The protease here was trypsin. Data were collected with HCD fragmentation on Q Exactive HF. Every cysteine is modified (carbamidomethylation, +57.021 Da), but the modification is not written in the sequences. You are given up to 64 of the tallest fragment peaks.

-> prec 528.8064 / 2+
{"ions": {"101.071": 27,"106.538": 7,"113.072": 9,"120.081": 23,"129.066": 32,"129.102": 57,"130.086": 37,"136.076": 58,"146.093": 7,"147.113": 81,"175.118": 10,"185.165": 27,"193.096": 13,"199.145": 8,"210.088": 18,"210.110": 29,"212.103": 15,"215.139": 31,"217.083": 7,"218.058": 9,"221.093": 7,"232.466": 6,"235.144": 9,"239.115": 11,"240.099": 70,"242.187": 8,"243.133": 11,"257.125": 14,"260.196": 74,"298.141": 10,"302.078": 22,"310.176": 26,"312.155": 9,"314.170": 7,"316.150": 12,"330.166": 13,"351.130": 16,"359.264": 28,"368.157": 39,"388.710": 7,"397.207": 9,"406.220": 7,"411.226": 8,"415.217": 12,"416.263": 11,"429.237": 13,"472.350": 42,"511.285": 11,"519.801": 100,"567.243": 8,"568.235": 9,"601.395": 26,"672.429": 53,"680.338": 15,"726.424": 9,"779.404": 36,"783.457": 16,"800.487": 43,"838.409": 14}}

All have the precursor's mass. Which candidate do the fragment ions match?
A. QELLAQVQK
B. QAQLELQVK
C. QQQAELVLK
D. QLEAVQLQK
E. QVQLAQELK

QQQAELVLK, listed as C.

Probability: 0.99
Marked peaks: a1 at 101.071; y1-18 at 129.102; y1-17 at 130.086; y1 at 147.113; int EL-28 at 215.139; b2-18 at 239.115; b2-17 at 240.099; y2-18 at 242.187; int EL at 243.133; b2 at 257.125; y2 at 260.196; int AEL at 314.170; y3 at 359.264; b3-17 at 368.157; y4 at 472.350; precursor-18(2+) at 519.801; b5-17 at 568.235; y5 at 601.395; y6 at 672.429; b6-18 at 680.338; b7-18 at 779.404; y7-17 at 783.457; y7 at 800.487